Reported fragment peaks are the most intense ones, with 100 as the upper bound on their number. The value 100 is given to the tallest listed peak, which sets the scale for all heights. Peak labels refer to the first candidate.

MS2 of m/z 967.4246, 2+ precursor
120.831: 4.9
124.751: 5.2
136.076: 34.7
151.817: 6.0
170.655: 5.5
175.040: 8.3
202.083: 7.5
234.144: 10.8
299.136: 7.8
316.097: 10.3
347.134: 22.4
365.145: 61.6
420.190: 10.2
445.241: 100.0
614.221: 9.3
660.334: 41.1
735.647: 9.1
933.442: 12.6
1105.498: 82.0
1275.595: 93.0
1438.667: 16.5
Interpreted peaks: y2 at 234.144, y4 at 445.241, y6 at 660.334, y8 at 933.442, y10 at 1105.498, y12 at 1275.595, y13 at 1438.667, b3 at 365.145, b3-H2O at 347.134, internal SN at 202.083, internal PNS at 299.136, immonium Y at 136.076
Putative IDs:
#1 YSNMYGIGDC(cam)INTPNSK [firm, 99%]
Modifications: carbamidomethylation on C10 | Theoretical neutral mass: 1932.8346 Da | Precursor error: +0.0 ppm | Intensity explained: 88% | Bonds covered: 8 of 16 | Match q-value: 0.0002 | Taxon: Trichoplusia ni

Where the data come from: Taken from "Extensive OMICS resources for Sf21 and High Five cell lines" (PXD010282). Species listed for the study: Spodoptera frugiperda and Trichoplusia ni. The sample: strain: High Five; material: cells; extract: tryptic peptides, high pH reversed-phase prefractionated; method: MaxQuant Andromeda peak list, HCD FTMS. The peptides result from digestion with trypsin. The software merged each recognised isotope cluster into one peak at charge 1.